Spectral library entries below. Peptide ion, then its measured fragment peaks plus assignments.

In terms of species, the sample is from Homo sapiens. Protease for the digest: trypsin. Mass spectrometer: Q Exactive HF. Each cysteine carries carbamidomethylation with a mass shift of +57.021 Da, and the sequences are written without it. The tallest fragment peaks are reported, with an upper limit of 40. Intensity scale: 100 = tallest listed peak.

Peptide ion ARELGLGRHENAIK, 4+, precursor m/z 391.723
"101.108","9" K immonium
"102.056","22" E immonium
"110.072","62" H immonium
"120.082","41"
"129.102","98" y1-H2O+
"130.086","79" y1-NH3+
"143.119","17"
"147.113","97" y1+
"147.580","10"
"149.024","63"
"159.092","11"
"169.134","12"
"175.121","13"
"197.128","9"
"209.302","12"
"211.119","40" b2-NH3+
"221.643","64"
"228.145","21" b2+
"297.641","17"
"329.193","57" a3+
"333.159","13"
"357.189","100" b3+
"373.871","14" b10+++
"382.695","11"
"389.700","10"
"411.888","37" b11+++
"418.210","21"
"421.757","10"
"427.253","14" b8++
"462.751","43" y8++
"463.259","13"
"470.273","12" b4+
"495.779","18" b9++
"527.295","86" b5+
"529.804","10"
"547.809","21" y10++
"617.324","37" b11++
"638.849","38"
"665.314","30"
"778.400","15"
Assignment confidence: 99%

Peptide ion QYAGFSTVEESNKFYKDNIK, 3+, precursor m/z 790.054
"102.774","12"
"110.257","12"
"120.081","100" F immonium
"129.103","74" y1-H2O+
"130.086","17" y1-NH3+
"134.649","15"
"136.075","26" Y immonium
"147.113","24" y1+
"156.161","11"
"173.129","17" int TV-CO
"177.102","22"
"201.123","21" int TV
"207.110","13"
"219.115","11"
"246.124","66"
"247.108","71"
"264.134","56" a2+
"270.144","13"
"274.120","48" b2-H2O+
"292.128","15" b2+
"345.154","17" b3-H2O+
"346.141","66" b3-NH3+
"363.167","21" b3+
"374.242","21" y3+
"403.161","23" b4-NH3+
"549.247","18" b5-H2O+
"617.359","23" y5+
"757.876","47" y12++
"778.376","17"
"780.418","43" y6+
"784.049","19" p-H2O+++
"784.386","50" p-NH3+++
"807.402","24" y13++
"857.932","17" y14++
"892.938","16" y15-NH3++
"901.447","75" y15++
"927.489","22" y7+
"1039.004","47" y18++
"1039.523","18"
"1514.745","17" y12+
Assignment confidence: 99%

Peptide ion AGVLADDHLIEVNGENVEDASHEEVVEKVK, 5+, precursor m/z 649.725
"102.055","40" E immonium
"110.072","33" H immonium
"129.066","40" b2+
"129.102","90" y1-H2O+
"130.086","34" y1-NH3+
"136.076","12"
"147.113","46" y1+
"175.119","12"
"186.124","34"
"201.122","13"
"228.134","65" b3+
"240.136","11"
"246.180","14" y2+
"301.115","10" int NGE
"503.317","13" y4+
"548.806","11" y9++
"552.240","14"
"567.792","12" b11++
"592.318","15" y10++
"627.837","15" y11++
"640.298","49"
"640.803","61"
"665.326","15"
"685.351","55" y12++
"740.865","35" y13-H2O++
"749.873","100" y13++
"794.368","16"
"796.435","10"
"799.415","12" y14++
"799.907","27"
"830.486","12" y7+
"856.434","47" y15++
"892.459","14" b9+
"893.479","14"
"907.445","12"
"1006.515","14"
"1007.502","10"
"1008.528","25"
"1134.571","29" b11+
"1135.597","11"
Assignment confidence: 99%